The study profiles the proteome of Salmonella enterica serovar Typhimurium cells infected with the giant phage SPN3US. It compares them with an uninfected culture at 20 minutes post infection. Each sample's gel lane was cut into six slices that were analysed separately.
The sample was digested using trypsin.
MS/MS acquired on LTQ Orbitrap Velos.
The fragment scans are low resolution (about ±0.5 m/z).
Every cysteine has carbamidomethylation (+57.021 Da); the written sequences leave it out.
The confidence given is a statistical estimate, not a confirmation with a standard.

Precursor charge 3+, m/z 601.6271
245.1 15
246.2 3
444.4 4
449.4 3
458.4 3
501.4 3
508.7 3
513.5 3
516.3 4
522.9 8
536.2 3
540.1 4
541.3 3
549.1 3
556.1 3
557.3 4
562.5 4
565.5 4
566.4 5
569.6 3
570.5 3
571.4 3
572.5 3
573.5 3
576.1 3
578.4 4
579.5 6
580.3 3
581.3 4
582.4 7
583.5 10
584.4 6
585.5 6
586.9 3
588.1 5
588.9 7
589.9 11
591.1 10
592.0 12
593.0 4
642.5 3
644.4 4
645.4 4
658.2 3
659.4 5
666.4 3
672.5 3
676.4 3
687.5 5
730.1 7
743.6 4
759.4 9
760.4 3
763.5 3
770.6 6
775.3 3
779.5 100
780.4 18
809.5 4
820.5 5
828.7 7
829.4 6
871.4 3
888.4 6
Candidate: DLHYWSLENEQAAVK
Match probability: 99%
Mods: none
Formula: C81H119N21O26
Mass error: -2.2 ppm
Intensity explained: 30%
Backbone bonds with an ion: 4 of 14
Stretches of unproven order: D1-L7, N9-E10, Q11-A13, V14-K15
Peak identities:
y5: 516.3
y7: 759.4
y7 iso1: 760.4
b13^2: 779.5
y8: 888.4